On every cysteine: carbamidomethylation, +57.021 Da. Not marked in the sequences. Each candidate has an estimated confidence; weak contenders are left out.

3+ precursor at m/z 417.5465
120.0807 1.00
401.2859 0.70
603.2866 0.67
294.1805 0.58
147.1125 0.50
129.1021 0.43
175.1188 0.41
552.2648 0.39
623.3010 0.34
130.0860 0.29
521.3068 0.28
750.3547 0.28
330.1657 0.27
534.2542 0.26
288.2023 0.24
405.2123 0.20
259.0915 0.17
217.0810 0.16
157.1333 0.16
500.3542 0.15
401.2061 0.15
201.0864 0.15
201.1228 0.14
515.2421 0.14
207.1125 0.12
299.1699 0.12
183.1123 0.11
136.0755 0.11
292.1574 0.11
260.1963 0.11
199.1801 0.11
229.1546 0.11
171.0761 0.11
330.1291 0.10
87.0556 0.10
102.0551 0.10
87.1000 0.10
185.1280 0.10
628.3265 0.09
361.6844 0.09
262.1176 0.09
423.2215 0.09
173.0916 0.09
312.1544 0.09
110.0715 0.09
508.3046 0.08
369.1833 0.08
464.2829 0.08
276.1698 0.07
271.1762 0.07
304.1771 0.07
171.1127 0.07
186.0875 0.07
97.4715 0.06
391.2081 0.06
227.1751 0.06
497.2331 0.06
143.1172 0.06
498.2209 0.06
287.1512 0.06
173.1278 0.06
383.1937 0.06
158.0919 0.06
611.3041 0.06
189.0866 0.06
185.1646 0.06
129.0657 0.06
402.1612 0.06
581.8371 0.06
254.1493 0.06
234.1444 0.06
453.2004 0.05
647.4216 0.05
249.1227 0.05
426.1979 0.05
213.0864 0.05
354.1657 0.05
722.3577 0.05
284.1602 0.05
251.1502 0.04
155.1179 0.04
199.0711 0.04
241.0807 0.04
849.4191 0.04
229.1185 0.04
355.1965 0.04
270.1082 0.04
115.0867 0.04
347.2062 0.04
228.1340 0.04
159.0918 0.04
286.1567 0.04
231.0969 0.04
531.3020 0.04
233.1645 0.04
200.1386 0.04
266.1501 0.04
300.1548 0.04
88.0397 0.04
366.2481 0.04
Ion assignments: {"y1+": 147.1125, "y2+": 294.1805, "y3+": 423.2215, "y4+": 552.2648, "y5+": 623.3010, "y5++": 312.1544, "b2+": 217.0810, "b3+": 330.1657, "b4+": 401.2061, "b5+": 515.2421, "b6+": 628.3265, "y1-H2O+": 129.1021, "y1-NH3+": 130.0860, "y2-H2O+": 276.1698, "y3-H2O+": 405.2123, "y4-H2O+": 534.2542, "b2-H2O+": 199.0711, "b4-H2O+": 383.1937, "b5-H2O+": 497.2331, "b5-NH3+": 498.2209, "b6-NH3+": 611.3041, "a2+": 189.0866, "int(IAN)": 299.1699, "int(DIA)": 300.1548, "int(AEE)": 330.1291, "imm(N)": 87.0556, "imm(D)": 88.0397, "imm(E)": 102.0551, "imm(F)": 120.0807}
Best candidate: TDIANLAEEFK
Probability correct: 0.99
Chemical formula: C55H87N13O20
Calculated mass: 1249.6190 Da
Share of listed intensity explained: 45%
Bond coverage: 9 of 10
Organism: Mus musculus
Neutral mass: 1249.618 Da
Residues whose order the peaks leave open: T1-D2

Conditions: Organism: Mus musculus. The sample: genotype: wild type. Protein digestion was performed with trypsin. The instrument was Q Exactive Plus, and the fragmentation method was HCD.